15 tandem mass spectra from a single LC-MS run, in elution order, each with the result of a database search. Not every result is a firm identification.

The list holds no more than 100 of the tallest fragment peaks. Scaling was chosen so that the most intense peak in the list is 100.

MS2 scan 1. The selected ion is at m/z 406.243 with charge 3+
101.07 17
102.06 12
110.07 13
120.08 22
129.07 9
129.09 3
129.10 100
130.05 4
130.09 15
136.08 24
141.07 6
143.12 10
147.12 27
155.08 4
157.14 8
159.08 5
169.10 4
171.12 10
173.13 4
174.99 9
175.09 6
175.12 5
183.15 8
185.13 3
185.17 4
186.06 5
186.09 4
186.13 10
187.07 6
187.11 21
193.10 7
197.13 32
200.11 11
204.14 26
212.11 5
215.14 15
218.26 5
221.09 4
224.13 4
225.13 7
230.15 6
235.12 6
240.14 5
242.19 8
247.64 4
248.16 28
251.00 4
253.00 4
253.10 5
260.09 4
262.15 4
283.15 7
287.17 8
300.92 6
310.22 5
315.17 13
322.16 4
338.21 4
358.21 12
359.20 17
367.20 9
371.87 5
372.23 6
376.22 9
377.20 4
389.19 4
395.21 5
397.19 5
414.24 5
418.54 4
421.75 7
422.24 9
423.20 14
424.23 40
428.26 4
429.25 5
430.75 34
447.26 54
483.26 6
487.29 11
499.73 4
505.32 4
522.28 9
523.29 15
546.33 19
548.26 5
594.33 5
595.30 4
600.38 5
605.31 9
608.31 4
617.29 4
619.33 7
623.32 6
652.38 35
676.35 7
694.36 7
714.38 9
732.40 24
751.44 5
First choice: ELIKGEVAQTK with an M+1 precursor 99%
Identified fragments: 101.07 is Q immonium; 102.06 is a1; 129.10 is y1-H2O; 130.09 is y1-NH3; 147.12 is y1; 215.14 is a2; 224.13 is y4++; 225.13 is b2-H2O; 230.15 is y2-H2O; 248.16 is y2; 315.17 is int(KGE); 338.21 is b3-H2O; 358.21 is y3-H2O; 359.20 is y3-NH3; 376.22 is y3; 414.24 is int(KGEV); 421.75 is y8-H2O++; 422.24 is y8-NH3++; 428.26 is int(IKGE); 429.25 is y4-H2O; 430.75 is y8++; 447.26 is y4; 487.29 is y9++; 546.33 is y5; 652.38 is b6-H2O; 732.40 is y7; 751.44 is b7-H2O

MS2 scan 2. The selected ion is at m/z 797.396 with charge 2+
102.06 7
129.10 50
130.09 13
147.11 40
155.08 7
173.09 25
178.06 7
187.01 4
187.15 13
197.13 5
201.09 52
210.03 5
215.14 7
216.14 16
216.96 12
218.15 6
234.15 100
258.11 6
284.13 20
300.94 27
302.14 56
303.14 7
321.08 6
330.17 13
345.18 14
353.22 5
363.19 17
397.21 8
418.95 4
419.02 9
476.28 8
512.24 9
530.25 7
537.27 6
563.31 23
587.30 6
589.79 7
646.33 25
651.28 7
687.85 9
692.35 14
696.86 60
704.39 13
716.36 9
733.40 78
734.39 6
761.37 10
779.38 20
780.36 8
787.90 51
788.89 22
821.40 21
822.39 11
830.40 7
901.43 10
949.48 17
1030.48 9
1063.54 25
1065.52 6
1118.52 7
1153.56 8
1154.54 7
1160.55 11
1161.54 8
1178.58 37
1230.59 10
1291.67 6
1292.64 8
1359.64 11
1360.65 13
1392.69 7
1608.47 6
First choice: AETLDNKEESLESK with an M+1 precursor 99%
Identified fragments: 102.06 is E immonium; 129.10 is y1-H2O; 130.09 is y1-NH3; 147.11 is y1; 173.09 is a2; 187.15 is int(TL-CO); 197.13 is int(TL-H2O); 201.09 is b2; 215.14 is int(TL); 216.14 is y2-H2O; 234.15 is y2; 284.13 is b3-H2O; 302.14 is b3; 330.17 is int(TLD); 345.18 is y3-H2O; 363.19 is y3; 397.21 is b4-H2O; 476.28 is y4; 512.24 is b5-H2O; 530.25 is b5; 563.31 is y5; 589.79 is y10++; 646.33 is y11++; 687.85 is y12-H2O++; 692.35 is y6; 696.86 is y12++; 761.37 is y13++; 787.90 is prec-H2O++; 821.40 is y7; 901.43 is b8; 949.48 is y8; 1030.48 is b9; 1063.54 is y9; 1160.55 is y10-H2O; 1161.54 is y10-NH3; 1178.58 is y10; 1230.59 is b11; 1291.67 is y11; 1359.64 is b12; 1392.69 is y12

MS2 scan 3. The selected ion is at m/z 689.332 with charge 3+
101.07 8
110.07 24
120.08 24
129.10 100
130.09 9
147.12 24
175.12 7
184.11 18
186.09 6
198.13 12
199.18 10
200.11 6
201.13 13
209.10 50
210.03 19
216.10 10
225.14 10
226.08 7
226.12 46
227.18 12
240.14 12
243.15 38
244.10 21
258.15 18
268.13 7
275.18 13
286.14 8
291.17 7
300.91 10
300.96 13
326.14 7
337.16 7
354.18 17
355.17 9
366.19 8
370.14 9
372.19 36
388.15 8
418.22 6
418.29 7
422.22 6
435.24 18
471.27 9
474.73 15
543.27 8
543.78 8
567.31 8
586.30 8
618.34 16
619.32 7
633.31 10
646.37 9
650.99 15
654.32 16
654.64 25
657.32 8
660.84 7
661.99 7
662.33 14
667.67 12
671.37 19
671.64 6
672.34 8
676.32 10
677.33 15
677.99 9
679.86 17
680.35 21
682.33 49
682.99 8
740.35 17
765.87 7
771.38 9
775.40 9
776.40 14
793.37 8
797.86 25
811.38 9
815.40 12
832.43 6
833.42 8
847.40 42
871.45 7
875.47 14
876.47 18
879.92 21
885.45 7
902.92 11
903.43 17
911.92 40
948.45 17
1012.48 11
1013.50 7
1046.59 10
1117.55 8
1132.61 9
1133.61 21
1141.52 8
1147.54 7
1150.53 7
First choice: NKEVDANFAQHEPYM[Oxidation]QK with an M+1 precursor 98%
Identified fragments: 101.07 is Q immonium; 110.07 is H immonium; 120.08 is F immonium; 129.10 is y1-H2O; 130.09 is y1-NH3; 147.12 is y1; 225.14 is b2-H2O; 226.12 is b2-NH3; 243.15 is b2; 258.15 is y2-NH3; 275.18 is y2; 286.14 is int(VDA); 354.18 is b3-H2O; 355.17 is b3-NH3; 372.19 is b3; 422.22 is y3; 471.27 is b4; 474.73 is y7++; 586.30 is b5; 618.34 is y5-CH4SO; 650.99 is y16+++; 657.32 is b6; 667.67 is prec-CH4SO+++; 682.33 is y5; 682.99 is prec-H2O+++; 740.35 is y12++; 765.87 is y13-CH4SO++; 771.38 is b7; 793.37 is y6-H2O; 797.86 is y13++; 811.38 is y6; 815.40 is y14-CH4SO++; 847.40 is y14++; 879.92 is y15-CH4SO++; 902.92 is y15-H2O++; 903.43 is y15-H2O++ 13C; 911.92 is y15++; 948.45 is y7; 1117.55 is b10; 1147.54 is y9

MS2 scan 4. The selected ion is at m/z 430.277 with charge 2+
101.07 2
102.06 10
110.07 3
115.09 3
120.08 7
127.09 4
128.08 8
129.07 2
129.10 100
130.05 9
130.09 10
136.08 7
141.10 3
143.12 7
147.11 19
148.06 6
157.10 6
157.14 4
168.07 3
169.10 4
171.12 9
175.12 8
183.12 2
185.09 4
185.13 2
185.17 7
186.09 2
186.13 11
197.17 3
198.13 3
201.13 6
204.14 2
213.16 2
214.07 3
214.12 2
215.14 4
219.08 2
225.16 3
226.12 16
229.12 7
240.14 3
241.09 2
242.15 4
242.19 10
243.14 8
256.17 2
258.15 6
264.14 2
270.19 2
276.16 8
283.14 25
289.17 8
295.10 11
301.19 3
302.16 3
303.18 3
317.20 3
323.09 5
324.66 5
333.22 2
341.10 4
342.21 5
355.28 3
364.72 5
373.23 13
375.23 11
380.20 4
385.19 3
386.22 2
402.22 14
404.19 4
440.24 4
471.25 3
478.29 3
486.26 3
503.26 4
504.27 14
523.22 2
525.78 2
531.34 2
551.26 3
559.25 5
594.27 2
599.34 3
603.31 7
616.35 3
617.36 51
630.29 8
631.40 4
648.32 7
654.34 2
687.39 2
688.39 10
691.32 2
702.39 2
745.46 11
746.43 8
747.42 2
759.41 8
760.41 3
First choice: LKIEVEK with an M+1 precursor 99%
Identified fragments: 102.06 is E immonium; 129.10 is y1-H2O; 130.09 is y1-NH3; 147.11 is y1; 225.16 is b2-NH3; 242.19 is b2; 258.15 is y2-H2O; 276.16 is y2; 342.21 is int(IEV); 355.28 is b3; 364.72 is y6-NH3++; 373.23 is y6++; 375.23 is y3; 486.26 is y4-H2O; 504.27 is y4; 617.36 is y5; 745.46 is y6

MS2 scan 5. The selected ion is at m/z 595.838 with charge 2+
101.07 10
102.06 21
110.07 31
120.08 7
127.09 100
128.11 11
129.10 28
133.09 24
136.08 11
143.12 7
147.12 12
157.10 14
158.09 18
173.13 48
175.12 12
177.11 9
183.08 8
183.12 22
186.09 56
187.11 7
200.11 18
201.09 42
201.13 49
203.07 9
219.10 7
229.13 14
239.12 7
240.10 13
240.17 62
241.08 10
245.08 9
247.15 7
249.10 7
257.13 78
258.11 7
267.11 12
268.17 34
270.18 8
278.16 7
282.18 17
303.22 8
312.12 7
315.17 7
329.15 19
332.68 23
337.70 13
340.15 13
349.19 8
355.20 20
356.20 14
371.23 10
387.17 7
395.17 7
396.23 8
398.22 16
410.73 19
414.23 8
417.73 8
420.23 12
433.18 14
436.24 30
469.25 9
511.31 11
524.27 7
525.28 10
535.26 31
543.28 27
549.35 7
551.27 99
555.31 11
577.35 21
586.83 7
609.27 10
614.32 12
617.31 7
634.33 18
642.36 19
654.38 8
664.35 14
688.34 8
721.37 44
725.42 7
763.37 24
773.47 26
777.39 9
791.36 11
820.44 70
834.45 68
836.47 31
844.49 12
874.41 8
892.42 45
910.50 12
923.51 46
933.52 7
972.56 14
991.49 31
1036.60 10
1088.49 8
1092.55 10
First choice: [Carbamidomethyl]-PLSPLDIHNK 65%; alternatively KVSVYPVAQEA 15%; alternatively another sequence or form 20%
Identified fragments (best match): 110.07 is H immonium; 127.09 is a1; 129.10 is y1-H2O; 147.12 is y1; 240.17 is a2; 268.17 is b2; 355.20 is b3; 398.22 is y3; 511.31 is y4; 586.83 is prec-H2O++; 836.47 is y7; 923.51 is y8; 1036.60 is y9

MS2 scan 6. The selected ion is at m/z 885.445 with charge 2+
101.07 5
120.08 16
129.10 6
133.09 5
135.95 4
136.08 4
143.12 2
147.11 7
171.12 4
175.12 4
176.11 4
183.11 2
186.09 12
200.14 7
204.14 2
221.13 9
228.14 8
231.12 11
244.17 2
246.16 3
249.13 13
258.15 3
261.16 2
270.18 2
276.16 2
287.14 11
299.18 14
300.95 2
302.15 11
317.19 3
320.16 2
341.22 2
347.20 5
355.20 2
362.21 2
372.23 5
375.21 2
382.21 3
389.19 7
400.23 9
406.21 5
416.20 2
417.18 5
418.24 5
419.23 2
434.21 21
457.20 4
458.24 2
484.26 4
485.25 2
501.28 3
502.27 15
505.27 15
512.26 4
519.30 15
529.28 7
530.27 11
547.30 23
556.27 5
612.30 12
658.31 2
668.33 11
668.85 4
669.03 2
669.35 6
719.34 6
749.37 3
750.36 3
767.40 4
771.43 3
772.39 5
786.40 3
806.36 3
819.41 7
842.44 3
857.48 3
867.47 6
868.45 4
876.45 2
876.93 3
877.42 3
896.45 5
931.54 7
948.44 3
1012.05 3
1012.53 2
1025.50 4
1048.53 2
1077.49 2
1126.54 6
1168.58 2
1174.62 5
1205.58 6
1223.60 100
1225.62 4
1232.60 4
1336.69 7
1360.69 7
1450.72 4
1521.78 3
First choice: unassigned

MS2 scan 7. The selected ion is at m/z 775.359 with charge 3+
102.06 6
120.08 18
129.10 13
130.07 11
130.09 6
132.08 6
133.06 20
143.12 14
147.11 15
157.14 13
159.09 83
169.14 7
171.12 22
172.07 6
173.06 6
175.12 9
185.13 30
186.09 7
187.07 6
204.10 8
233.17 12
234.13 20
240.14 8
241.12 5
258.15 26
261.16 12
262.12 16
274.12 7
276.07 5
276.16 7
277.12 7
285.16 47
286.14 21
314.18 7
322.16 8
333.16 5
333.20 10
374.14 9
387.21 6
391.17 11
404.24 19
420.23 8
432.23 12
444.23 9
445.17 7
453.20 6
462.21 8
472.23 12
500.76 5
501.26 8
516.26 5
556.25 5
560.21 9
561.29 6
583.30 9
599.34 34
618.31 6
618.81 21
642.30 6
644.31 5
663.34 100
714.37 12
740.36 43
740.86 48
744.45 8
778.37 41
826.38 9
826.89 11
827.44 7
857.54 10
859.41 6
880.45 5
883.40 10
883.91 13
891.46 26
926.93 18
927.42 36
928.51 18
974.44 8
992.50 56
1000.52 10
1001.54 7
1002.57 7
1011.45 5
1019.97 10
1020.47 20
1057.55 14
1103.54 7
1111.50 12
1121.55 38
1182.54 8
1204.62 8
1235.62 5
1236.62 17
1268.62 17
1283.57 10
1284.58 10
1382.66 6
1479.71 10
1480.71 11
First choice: N[Deamidated]GIWSNGDPVTAHDFEYSWK 70%; alternatively NGIWSN[Deamidated]GDPVTAHDFEYSWK 20%
Identified fragments (best match): 102.06 is E immonium; 120.08 is F immonium; 129.10 is y1-H2O; 130.09 is y1-NH3; 147.11 is y1; 159.09 is W immonium; 173.06 is b2; 258.15 is a3; 286.14 is b3; 333.20 is y2; 374.14 is int(SNGD); 387.21 is int(IWS); 420.23 is y3; 444.23 is a4; 472.23 is b4; 556.25 is y8++; 583.30 is y4; 642.30 is y10++; 740.36 is y12++; 740.86 is y12++ 13C; 826.38 is y14++; 826.89 is y14++ 13C; 859.41 is y6; 883.40 is y15++; 883.91 is y15++ 13C; 926.93 is y16++; 927.42 is y16++ 13C; 974.44 is y7; 1011.45 is y17-NH3++; 1019.97 is y17++; 1020.47 is y17++ 13C; 1111.50 is y8; 1182.54 is y9; 1382.66 is y11; 1479.71 is y12; 1480.71 is y12 13C

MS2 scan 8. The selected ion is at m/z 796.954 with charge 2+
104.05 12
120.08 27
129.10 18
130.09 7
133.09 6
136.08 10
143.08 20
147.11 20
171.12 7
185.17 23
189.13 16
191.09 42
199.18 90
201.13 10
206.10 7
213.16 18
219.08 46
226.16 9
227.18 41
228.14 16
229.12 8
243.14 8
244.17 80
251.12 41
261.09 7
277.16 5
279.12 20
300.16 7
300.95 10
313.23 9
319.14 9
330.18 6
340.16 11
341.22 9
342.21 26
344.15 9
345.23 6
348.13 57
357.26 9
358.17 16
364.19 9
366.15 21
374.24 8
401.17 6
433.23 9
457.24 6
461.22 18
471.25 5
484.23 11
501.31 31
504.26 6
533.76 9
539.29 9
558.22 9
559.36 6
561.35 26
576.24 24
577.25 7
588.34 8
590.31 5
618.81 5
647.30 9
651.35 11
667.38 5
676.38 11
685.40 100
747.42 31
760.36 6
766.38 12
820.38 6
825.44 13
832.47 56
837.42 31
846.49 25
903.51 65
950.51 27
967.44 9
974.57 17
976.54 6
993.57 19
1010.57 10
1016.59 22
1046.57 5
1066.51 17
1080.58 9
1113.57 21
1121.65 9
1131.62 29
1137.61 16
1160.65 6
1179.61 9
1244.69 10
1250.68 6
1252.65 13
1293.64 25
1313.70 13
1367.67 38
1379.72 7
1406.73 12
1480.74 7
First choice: LVEEFSNTLTLGLR with an M+1 precursor 70%; alternatively another sequence or form 30%
Identified fragments: 120.08 is F immonium; 185.17 is a2; 213.16 is b2; 342.21 is b3; 345.23 is y3; 471.25 is b4; 559.36 is y5; 974.57 is y9; 1121.65 is y10; 1250.68 is y11; 1379.72 is y12

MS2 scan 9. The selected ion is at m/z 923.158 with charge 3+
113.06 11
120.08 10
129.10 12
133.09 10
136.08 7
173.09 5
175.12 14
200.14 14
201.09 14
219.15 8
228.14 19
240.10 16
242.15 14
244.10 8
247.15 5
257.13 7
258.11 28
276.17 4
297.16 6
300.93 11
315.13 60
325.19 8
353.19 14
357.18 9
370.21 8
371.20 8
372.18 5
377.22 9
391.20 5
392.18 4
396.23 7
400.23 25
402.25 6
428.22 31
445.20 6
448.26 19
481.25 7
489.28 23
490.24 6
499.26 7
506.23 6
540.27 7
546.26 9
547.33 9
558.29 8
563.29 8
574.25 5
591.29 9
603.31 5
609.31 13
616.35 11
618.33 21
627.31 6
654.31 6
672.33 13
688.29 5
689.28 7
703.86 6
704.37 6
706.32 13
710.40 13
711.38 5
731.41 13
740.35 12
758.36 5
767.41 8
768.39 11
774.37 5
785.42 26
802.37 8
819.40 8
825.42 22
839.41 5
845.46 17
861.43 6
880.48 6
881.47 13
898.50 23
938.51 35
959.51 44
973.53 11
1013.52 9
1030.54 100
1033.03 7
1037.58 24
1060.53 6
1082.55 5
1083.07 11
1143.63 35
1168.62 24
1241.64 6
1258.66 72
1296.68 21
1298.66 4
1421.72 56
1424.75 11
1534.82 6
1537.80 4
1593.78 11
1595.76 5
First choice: VFNELVTELKPSYWDDTIGLEAAR with an M+1 precursor 70%; alternatively another sequence or form 30%
Identified fragments: 120.08 is F immonium; 136.08 is Y immonium; 175.12 is y1; 219.15 is a2; 247.15 is b2; 428.22 is y4-H2O; 490.24 is b4; 603.31 is b5; 616.35 is y6; 740.35 is y13-NH3++; 785.42 is b7-H2O; 861.43 is y15++; 1033.03 is y18++; 1060.53 is y10; 1082.55 is y19++; 1296.68 is b23++; 1593.78 is y14

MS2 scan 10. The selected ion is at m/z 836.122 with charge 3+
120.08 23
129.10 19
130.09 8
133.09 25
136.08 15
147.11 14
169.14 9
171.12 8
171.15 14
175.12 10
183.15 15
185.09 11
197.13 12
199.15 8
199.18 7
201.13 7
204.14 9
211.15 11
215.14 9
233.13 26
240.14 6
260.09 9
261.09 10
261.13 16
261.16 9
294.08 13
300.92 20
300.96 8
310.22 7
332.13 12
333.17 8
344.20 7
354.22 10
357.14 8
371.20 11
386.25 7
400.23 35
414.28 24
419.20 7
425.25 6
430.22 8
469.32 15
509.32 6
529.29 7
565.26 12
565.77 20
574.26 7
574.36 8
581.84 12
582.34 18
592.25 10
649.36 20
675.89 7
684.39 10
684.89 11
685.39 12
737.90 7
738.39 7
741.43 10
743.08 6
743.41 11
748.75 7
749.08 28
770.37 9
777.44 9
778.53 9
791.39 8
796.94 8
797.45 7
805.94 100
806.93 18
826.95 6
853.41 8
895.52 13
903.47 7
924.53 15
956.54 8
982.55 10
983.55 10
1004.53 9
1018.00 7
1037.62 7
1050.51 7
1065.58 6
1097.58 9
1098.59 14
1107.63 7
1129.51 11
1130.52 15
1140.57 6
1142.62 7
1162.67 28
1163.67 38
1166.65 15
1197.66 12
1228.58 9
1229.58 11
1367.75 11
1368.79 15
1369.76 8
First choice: NPLNHNYFEVLPSYQLSNLIK with an M+3 precursor 75%; alternatively another sequence or form 25%
Identified fragments: 120.08 is F immonium; 129.10 is y1-H2O; 130.09 is y1-NH3; 136.08 is Y immonium; 147.11 is y1; 469.32 is y4-H2O; 565.26 is b9++; 574.36 is y5; 581.84 is y10++; 582.34 is y10++ 13C; 743.41 is y13-H2O++; 853.41 is b7; 1065.58 is y9; 1129.51 is b9; 1130.52 is b9 13C; 1162.67 is y10; 1163.67 is y10 13C; 1228.58 is b10; 1229.58 is b10 13C

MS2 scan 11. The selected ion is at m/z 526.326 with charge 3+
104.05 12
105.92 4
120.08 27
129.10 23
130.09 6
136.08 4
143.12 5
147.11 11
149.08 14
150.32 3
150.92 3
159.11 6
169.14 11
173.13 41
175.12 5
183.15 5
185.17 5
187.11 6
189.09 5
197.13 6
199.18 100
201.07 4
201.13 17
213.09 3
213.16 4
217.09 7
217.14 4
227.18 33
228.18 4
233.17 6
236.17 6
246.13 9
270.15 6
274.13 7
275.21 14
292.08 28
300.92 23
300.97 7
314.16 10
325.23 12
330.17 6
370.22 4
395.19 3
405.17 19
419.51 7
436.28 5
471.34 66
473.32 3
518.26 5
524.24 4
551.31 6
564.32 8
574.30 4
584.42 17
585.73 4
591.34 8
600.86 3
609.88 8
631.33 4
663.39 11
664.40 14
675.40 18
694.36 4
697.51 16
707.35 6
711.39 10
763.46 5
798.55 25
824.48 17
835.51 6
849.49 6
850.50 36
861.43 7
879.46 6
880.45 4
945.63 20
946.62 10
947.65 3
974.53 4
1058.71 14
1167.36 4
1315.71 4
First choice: LIMC[Carbamidomethyl]LFTLLPVKK with an M+1 precursor 99%
Identified fragments: 104.05 is M immonium; 120.08 is F immonium; 129.10 is y1-H2O; 130.09 is y1-NH3; 147.11 is y1; 169.14 is int(PV-CO); 197.13 is int(PV); 199.18 is a2; 227.18 is b2; 236.17 is y4++; 246.13 is int(C[Carbamidomethyl]L-CO); 274.13 is int(C[Carbamidomethyl]L); 275.21 is y2; 292.08 is int(MC[Carbamidomethyl]); 325.23 is int(PVK); 405.17 is int(IMC[Carbamidomethyl]); 471.34 is y4; 473.32 is y8++; 518.26 is b4; 584.42 is y5; 609.88 is y10++; 631.33 is b5; 675.40 is y11++; 697.51 is y6; 798.55 is y7; 879.46 is b7; 945.63 is y8; 974.53 is b8-H2O; 1058.71 is y9

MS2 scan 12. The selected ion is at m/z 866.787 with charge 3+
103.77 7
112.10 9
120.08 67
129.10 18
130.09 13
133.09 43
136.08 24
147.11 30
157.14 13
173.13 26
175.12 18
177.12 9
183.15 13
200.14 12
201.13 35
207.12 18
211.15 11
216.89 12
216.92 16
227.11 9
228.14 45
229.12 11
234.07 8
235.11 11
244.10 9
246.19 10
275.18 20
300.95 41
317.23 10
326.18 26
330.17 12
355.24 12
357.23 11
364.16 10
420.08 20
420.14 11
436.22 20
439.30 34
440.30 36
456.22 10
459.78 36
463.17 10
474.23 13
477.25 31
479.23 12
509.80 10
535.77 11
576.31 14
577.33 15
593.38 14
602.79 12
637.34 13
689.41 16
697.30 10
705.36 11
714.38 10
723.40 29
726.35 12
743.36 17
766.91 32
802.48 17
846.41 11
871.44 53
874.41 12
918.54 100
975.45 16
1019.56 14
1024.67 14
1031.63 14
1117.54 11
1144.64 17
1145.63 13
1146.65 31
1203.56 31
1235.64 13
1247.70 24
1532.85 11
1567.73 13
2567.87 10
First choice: SRLPEC[Carbamidomethyl]MTLDFTDLPEVLYAVK with an M+1 precursor 90%
Identified fragments: 120.08 is F immonium; 129.10 is y1-H2O; 130.09 is y1-NH3; 136.08 is Y immonium; 147.11 is y1; 246.19 is y2; 317.23 is y3; 326.18 is int(DLP); 330.17 is int(TLD); 357.23 is b3; 364.16 is int(DFT); 459.78 is y8++; 479.23 is b8-H2O++; 535.77 is b9-H2O++; 593.38 is y5; 726.35 is b12++; 743.36 is b6; 874.41 is b7; 918.54 is y8; 975.45 is b8; 1031.63 is y9; 1146.65 is y10; 1203.56 is b10; 1247.70 is y11

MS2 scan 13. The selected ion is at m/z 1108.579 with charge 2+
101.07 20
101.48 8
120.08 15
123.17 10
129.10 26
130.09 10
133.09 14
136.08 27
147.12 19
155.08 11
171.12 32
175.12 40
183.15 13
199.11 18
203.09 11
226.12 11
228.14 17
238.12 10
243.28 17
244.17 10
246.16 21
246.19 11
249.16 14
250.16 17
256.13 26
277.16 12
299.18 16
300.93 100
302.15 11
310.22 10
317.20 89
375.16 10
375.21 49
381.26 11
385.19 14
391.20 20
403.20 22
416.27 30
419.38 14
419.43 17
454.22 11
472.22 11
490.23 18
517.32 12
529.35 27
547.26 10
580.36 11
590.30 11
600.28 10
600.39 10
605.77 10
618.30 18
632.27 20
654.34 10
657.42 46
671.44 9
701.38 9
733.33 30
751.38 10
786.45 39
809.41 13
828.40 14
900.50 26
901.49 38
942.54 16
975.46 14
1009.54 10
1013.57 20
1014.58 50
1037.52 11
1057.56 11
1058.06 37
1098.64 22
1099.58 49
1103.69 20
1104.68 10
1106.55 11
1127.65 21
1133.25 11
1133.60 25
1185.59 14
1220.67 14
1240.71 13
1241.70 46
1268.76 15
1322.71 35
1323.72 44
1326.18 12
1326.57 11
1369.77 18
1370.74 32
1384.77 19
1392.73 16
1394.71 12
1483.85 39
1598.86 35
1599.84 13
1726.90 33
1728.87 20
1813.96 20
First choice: TPGFSGADLENLLN[Deamidated]EGALVAAR 99%
Identified fragments: 120.08 is F immonium; 155.08 is int(PG); 171.12 is a2; 175.12 is y1; 199.11 is b2; 228.14 is a3; 238.12 is b3-H2O; 246.16 is y2; 256.13 is b3; 302.15 is int(PGF); 317.20 is y3; 375.21 is a4; 385.19 is b4-H2O; 403.20 is b4; 416.27 is y4; 472.22 is b5-H2O; 490.23 is b5; 529.35 is y5; 547.26 is b6; 590.30 is a7; 600.28 is b7-H2O; 600.39 is y6; 618.30 is b7; 657.42 is y7; 733.33 is b8; 786.45 is y8; 828.40 is b9-H2O; 901.49 is y9; 975.46 is b10; 1009.54 is y20++; 1014.58 is y10; 1058.06 is y21++; 1099.58 is prec-H2O++; 1127.65 is y11; 1241.70 is y12; 1370.74 is y13; 1483.85 is y14; 1598.86 is y15; 1726.90 is y17; 1813.96 is y18

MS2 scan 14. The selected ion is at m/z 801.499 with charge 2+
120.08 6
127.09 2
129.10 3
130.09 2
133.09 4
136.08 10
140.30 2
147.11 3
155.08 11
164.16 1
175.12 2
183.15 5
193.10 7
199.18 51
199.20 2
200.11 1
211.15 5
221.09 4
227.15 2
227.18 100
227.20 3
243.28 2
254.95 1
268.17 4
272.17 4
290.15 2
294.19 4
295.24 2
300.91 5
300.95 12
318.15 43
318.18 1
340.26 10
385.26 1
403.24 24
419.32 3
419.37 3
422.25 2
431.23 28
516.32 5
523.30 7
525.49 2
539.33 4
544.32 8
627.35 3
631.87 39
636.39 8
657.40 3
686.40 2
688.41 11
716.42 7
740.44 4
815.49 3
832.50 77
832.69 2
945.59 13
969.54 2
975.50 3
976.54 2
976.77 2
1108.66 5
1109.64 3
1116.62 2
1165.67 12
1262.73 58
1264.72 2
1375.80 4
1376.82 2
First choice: IILPGYLPVLTQFK 99%
Identified fragments: 120.08 is F immonium; 127.09 is int(PG-CO); 129.10 is y1-H2O; 130.09 is y1-NH3; 136.08 is Y immonium; 147.11 is y1; 155.08 is int(PG); 183.15 is int(LP-CO); 193.10 is int(GY-CO); 199.18 is a2; 211.15 is int(LP); 221.09 is int(GY); 227.18 is b2; 268.17 is int(LPG); 294.19 is y2; 318.15 is int(PGY); 340.26 is b3; 422.25 is y3; 431.23 is int(LPGY); 523.30 is y4; 539.33 is int(PVLTQ); 631.87 is y11++; 636.39 is y5; 657.40 is b6; 686.40 is int(PVLTQF); 688.41 is y12++; 832.50 is y7; 945.59 is y8; 1108.66 is y9; 1165.67 is y10; 1262.73 is y11

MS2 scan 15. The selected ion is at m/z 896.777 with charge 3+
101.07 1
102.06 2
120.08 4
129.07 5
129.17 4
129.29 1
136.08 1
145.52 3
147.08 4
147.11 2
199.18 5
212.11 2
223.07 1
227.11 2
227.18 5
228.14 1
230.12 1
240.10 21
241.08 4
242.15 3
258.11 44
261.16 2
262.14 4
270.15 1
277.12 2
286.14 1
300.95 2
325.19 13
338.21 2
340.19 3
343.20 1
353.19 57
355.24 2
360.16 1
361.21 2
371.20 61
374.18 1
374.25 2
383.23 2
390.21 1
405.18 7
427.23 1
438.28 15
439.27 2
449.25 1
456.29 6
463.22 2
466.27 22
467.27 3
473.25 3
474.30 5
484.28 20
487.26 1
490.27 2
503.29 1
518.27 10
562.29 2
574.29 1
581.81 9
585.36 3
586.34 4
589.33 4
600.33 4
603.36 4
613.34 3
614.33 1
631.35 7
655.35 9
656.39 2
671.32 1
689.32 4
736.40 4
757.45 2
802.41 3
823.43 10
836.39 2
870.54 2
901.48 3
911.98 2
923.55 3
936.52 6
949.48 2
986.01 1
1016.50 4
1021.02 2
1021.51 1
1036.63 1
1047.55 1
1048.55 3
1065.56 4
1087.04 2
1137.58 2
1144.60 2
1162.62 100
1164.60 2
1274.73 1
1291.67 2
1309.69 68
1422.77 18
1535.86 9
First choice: ADVQTMAM[Oxidation]GMAASMGSFLLTAGAPGKR with an M+2 precursor 20%; alternatively ADVQ[Deamidated]TMAM[Oxidation]GMAASMGSFLLTAGAPGKR with an M+1 precursor 10%; alternatively ADVQTM[Oxidation]AMGMAASMGSFLLTAGAPGKR with an M+2 precursor 5%; alternatively another sequence or form 65%
Identified fragments (best match): 101.07 is Q immonium; 120.08 is F immonium; 286.14 is b3; 585.36 is y6; 656.39 is y7; 757.45 is y8; 870.54 is y9; 911.98 is y19++; 1021.02 is y21++; 1274.73 is y13

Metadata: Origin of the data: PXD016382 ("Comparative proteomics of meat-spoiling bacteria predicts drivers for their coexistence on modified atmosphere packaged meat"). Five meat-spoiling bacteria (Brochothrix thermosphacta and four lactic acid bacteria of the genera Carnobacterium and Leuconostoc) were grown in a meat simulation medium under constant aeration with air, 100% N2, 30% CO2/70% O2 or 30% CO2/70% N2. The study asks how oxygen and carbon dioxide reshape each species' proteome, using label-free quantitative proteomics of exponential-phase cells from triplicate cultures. Sample details: material: bacterial cells; medium: meat simulation medium; time: exponential growth phase. The protease used was trypsin. Fragmentation by HCD; spectra measured on Q Exactive HF-X.